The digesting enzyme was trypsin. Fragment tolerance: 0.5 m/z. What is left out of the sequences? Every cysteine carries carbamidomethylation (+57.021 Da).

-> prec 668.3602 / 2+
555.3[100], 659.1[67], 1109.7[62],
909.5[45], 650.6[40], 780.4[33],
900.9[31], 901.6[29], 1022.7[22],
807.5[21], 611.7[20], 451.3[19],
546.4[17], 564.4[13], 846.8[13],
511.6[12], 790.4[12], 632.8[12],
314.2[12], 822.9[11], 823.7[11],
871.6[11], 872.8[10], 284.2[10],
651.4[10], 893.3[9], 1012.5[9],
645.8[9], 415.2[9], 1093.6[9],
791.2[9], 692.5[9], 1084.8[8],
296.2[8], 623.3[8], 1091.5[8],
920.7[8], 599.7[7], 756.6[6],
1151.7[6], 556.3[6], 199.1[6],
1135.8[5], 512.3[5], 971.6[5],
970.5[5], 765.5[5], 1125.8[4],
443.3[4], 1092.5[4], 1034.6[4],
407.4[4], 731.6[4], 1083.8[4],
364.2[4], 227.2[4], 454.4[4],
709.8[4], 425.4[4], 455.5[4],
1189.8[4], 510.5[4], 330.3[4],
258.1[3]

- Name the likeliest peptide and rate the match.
  LLSLEDTLHER(+10)
Confidence: secure, 99%

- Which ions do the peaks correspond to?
  451.3 -> y3 +HER(+10); 564.4 -> y4 +L; 780.4 -> y6 +DT; 909.5 -> y7 +E; 1109.7 -> y9 +SL; 555.3 -> y9 2+; 227.2 -> b2 +LL; 1151.7 -> b10; 1091.5 -> y9-H2O; 199.1 -> a2; 296.2 -> b3-H2O or y2-H2O; 314.2 -> y2 or b3; 546.4 -> y4-H2O or y9-H2O 2+; 1022.7 -> b9 or y8; 659.1 -> p-H2O 2+

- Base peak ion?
  The ion at m/z 555.3 is y9 2+, corresponding to the last 9 residues (SLEDTLHER), charge 2+.

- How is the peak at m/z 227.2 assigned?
  Peak m/z 227.2 -> b2: the first 2 residues (LL), charge 1+.

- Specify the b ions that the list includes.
  b2 and b10.